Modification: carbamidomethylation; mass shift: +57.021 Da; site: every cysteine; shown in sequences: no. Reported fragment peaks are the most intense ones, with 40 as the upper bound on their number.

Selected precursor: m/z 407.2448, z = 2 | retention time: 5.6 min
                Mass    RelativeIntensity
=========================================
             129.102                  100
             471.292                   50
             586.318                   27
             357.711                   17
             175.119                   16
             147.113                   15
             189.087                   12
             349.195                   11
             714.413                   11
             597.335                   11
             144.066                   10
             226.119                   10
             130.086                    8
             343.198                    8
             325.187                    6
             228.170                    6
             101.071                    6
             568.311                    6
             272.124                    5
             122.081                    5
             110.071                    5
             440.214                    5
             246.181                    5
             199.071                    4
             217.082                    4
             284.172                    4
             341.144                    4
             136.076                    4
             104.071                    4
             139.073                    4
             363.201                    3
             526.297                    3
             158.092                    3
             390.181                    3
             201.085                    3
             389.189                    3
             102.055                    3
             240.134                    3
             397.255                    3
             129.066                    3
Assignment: VKDPQVK (0.99)
Formula: C36H64N10O11; Calculated monoisotopic mass: 812.4756 Da; Precursor error: -0.7 ppm; Intensity explained: 71%; Bond coverage: 5 of 6; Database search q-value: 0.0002; Precursor neutral mass: 812.475 Da
Peak labels:
y1+	147.113
y2+	246.181
y4+	471.292
y5+	586.318
y6+	714.413
y6++	357.711
b2+	228.170
b3+	343.198
b5+	568.311
y1-H2O+	129.102
y1-NH3+	130.086
y6-NH3++	349.195
b3-H2O+	325.187
int. PQ	226.119
int. DPQ	341.144
int. DPQV	440.214
immonium Q	101.071

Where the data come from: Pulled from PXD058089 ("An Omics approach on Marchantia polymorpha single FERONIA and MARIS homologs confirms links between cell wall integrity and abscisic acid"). Taxon: Marchantia polymorpha. Conditions of this sample: run type: fraction series; material: thallus with rhizoids; pooled conditions: Tak-1, Tak-2, Mpfer-1, Mpmri-1; extract: strong cation exchange fractionation; fraction: SCX fraction 6. Protein cleavage by trypsin. Measured on Q Exactive Plus (HCD).